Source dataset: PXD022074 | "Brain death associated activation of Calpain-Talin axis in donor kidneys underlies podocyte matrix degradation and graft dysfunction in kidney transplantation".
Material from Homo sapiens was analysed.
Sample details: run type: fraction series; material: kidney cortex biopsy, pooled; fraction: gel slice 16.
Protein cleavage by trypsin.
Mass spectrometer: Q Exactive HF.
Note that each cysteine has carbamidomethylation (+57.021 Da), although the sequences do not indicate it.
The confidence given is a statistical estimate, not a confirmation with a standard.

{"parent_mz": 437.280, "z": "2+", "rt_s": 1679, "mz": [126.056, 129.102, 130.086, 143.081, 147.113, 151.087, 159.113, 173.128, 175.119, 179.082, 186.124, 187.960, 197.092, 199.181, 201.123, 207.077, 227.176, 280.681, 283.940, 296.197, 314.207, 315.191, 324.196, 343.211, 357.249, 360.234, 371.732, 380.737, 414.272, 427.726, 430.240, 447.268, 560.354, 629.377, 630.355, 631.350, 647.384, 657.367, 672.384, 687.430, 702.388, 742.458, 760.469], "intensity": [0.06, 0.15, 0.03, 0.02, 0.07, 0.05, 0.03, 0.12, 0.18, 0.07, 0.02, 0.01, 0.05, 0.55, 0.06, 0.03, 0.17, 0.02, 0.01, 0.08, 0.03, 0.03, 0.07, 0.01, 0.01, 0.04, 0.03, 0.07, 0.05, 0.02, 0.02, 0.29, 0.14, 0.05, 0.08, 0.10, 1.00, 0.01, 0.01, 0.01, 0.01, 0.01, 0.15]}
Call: LLSISGKR
Confidence: secure, 99%
PTMs: none
Monoisotopic mass: 872.5444 Da
Explained intensity: 80%
Measured neutral mass: 872.545 Da
Identified fragments: {"LS-CO internal": 173.128, "y1": 175.119, "GK internal": 186.124, "a2": 199.181, "LS internal": 201.123, "b2": 227.176, "y5²⁺": 280.681, "b3-H2O": 296.197, "b3": 314.207, "y6-H2O²⁺": 315.191, "y6²⁺": 324.196, "y3-NH3": 343.211, "y3": 360.234, "y7-H2O²⁺": 371.732, "y7²⁺": 380.737, "y4-NH3": 430.240, "y4": 447.268, "y5": 560.354, "y6-H2O": 629.377, "y6-NH3": 630.355, "y6": 647.384, "y7-H2O": 742.458, "y7": 760.469}